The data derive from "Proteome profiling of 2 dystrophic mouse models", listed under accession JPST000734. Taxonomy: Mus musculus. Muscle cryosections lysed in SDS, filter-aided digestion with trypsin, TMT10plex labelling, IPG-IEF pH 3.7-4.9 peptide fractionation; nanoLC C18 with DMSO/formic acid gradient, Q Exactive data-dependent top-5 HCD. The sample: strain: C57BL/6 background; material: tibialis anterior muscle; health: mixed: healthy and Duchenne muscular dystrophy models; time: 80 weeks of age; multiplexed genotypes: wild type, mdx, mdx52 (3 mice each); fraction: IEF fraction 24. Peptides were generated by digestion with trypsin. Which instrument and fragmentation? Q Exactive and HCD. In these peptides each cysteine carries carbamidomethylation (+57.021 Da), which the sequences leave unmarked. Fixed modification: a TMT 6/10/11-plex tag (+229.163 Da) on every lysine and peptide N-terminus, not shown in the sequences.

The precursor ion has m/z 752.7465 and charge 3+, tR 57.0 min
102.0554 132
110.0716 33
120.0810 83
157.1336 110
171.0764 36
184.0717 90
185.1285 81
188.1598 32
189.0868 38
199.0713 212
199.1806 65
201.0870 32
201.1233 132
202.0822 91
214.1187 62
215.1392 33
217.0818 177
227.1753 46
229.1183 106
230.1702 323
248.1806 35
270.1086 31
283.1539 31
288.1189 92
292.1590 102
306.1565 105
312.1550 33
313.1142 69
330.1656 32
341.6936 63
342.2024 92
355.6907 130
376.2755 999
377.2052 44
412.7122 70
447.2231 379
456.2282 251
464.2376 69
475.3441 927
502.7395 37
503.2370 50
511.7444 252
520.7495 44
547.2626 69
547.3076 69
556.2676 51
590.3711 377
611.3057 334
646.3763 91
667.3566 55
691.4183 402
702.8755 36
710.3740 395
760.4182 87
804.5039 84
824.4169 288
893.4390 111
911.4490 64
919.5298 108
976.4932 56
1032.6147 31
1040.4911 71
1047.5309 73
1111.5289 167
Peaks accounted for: y1 +K 376.2755; y2 +V 475.3441; y3 +D 590.3711; y4 +T 691.4183; y5 +I 804.5039; y6 +D 919.5298; y7 +L 1032.6147; b1 +M[Oxidation] 377.2052; b2 +S 464.2376; b3 +F 611.3057; b4 +V 710.3740; b5 +N 824.4169; b6 +S 911.4490; b7 +E 1040.4911; b8 +A 1111.5289; b3-CH4SO 547.3076; b4-CH4SO 646.3763; b5-CH4SO 760.4182; b6-H2O 893.4390; b7-CH4SO 976.4932; b8-CH4SO 1047.5309; internal AI-CO 157.1336; internal NS-H2O 184.0717; internal AI 185.1285; internal SE-CO 189.0868; internal SE-H2O 199.0713; internal IL-CO 199.1806; internal EA 201.0870; internal LD-CO 201.1233; internal NS 202.0822; internal VN 214.1187; internal IT 215.1392; internal SE 217.0818; internal IL 227.1753; internal LD 229.1183; internal SEA-H2O 270.1086; internal SEA 288.1189; internal DIT-H2O 312.1550; internal DIT 330.1656; internal ILD 342.2024; Imm-E 102.0554; Imm-F 120.0810; whole tag 230.1702
Hits: {"M[Oxidation]SFVNSEAILDITDVK": "high"}
Elemental formula: C94[13C]8H168N20[15N]2O32S; Mass error: +2.3 ppm; Matched intensity: 78%; Cleavages seen: 15 of 15; From protein: Titin (Ttn, A2ASS6); Protein positions: 4674-4689; Organism: Mus musculus; Precursor neutral mass: 2255.218 Da; Residues the ladder does not order: none